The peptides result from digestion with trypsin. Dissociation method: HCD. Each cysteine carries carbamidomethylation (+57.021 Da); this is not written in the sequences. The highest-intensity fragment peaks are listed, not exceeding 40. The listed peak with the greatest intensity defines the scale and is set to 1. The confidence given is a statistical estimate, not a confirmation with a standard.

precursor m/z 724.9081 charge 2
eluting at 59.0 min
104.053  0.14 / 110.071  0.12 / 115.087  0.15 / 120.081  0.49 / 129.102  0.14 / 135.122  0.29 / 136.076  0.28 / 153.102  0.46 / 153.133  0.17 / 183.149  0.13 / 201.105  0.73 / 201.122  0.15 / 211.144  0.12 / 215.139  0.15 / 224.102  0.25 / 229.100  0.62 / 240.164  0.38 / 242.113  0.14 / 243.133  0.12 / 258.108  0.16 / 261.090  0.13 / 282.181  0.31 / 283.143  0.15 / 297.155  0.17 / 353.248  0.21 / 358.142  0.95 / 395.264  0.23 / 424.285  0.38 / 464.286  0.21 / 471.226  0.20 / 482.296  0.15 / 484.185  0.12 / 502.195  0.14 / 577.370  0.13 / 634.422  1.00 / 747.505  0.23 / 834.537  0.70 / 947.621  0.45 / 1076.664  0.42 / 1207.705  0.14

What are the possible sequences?
GSPMEISLPIALSK[+6.0201]
Assignment confidence: 99%

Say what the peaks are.
* 634.422 = y6
* 358.142 = int(PME)
* 201.105 = int(PM-CO)
* 834.537 = y8
* 229.100 = int(PM)
* 947.621 = y9
* 1076.664 = y10
* 424.285 = y4
* 240.164 = y2
* 282.181 = int(PIA)
* 135.122 = y1-H2O
* 224.102 = b3-H2O
* 747.505 = y7
* 395.264 = int(LPIA)
* 353.248 = y3
* 471.226 = int(PMEI)
* 153.133 = y1
* 215.139 = int(EI-CO)
* 482.296 = int(PIALS)
* 201.122 = int(IS)
* 1207.705 = y11
* 502.195 = b5
* 242.113 = b3
* 104.053 = immonium M
* 183.149 = int(LP-CO)
* 261.090 = int(ME)
* 211.144 = int(LP)
* 243.133 = int(EI)
* 484.185 = b5-H2O